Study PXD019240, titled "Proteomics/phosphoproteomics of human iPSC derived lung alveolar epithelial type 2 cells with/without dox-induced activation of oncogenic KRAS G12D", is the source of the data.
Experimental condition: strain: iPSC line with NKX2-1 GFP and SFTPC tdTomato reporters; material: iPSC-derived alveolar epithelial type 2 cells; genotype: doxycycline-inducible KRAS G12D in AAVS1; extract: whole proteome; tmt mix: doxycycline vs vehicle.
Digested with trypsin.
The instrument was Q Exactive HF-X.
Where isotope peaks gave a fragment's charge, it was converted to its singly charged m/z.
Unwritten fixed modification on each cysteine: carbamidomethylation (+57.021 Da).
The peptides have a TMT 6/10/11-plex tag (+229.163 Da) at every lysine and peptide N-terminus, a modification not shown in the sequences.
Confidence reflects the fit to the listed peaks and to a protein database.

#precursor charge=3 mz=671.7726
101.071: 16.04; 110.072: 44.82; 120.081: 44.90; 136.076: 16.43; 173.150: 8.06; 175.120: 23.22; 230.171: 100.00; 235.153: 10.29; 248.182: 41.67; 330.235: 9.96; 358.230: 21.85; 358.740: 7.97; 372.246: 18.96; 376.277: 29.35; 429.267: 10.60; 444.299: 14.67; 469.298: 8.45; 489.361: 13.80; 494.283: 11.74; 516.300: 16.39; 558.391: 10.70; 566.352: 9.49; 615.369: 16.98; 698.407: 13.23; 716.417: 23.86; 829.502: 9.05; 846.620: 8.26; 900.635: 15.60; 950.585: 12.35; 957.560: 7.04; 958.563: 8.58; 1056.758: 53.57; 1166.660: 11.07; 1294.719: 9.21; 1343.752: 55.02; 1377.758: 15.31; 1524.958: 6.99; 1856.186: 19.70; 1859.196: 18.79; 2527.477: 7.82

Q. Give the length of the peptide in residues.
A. Residue count: 12.

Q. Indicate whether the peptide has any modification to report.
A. No, none to report.

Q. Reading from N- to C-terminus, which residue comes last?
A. The residue is lysine (K).

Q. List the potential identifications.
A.
* QASVTLQPLKIK (99%)

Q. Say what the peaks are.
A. Imm-Q (101.071), tag ion (230.171), a1 (330.235), b1 (358.230), y1 (376.277), b2 (429.267), y2 (489.361), b3 (516.300), b4 (615.369), b5-H2O (698.407), b5 (716.417), b6 (829.502), y3 (846.620), b7 (957.560), y5 (1056.758), b10 (1524.958)

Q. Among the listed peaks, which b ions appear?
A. b1, b2, b3, b4, b5, b6, b7 and b10.

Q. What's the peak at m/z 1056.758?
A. The ion at m/z 1056.758 is y5, corresponding to the last 5 residues (PLKIK), charge 1+.

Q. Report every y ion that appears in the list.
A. y1, y2, y3 and y5.